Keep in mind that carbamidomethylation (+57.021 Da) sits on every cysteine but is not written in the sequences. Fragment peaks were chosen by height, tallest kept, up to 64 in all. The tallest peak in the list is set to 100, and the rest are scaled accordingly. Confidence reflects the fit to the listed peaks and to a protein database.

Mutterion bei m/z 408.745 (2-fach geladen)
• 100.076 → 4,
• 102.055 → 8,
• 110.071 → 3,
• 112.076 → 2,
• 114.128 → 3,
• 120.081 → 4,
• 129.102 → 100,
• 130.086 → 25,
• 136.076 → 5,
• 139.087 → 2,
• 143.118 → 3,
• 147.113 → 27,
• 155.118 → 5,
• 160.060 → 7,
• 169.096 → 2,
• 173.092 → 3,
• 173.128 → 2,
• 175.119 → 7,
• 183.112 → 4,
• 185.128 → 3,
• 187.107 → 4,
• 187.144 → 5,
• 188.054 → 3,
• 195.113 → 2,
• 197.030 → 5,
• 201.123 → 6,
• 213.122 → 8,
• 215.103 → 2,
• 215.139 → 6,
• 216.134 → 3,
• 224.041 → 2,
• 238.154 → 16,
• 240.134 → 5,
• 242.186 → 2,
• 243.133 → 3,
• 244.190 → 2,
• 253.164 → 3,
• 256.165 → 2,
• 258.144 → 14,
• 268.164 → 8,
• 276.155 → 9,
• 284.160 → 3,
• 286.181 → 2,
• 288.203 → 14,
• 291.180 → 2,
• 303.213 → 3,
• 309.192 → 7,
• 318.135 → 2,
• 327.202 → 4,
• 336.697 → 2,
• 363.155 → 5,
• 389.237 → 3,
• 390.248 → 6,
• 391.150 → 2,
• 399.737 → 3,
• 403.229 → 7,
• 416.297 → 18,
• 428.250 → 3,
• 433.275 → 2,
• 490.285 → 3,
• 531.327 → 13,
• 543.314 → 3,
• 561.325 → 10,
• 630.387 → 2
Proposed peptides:
#1 [Formyl]-VKATLEK [0.90]
PTMs: formylation on the N-terminus
Elemental formula: C36H65N9O12
Calculated monoisotopic mass: 815.4753 Da
Precursor neutral mass: 815.475 Da
Residues whose order the peaks leave open: V1-K2
Ions assigned: a1 at 100.076; Imm-E at 102.055; y1-18 at 129.102; y1-17 at 130.086; y1 at 147.113; b2-18 at 238.154; b2 at 256.165; y2-18 at 258.144; y2 at 276.155; b3-18 at 309.192; b3 at 327.202; y6-17(2+) at 336.697; y3 at 389.237; precursor-18(2+) at 399.737; b4 at 428.250; y4 at 490.285; y5-18 at 543.314; y5 at 561.325

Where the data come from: organism=Mus musculus. For digestion, trypsin was used. The instrument in this experiment was Q Exactive HF; ions were fragmented by HCD.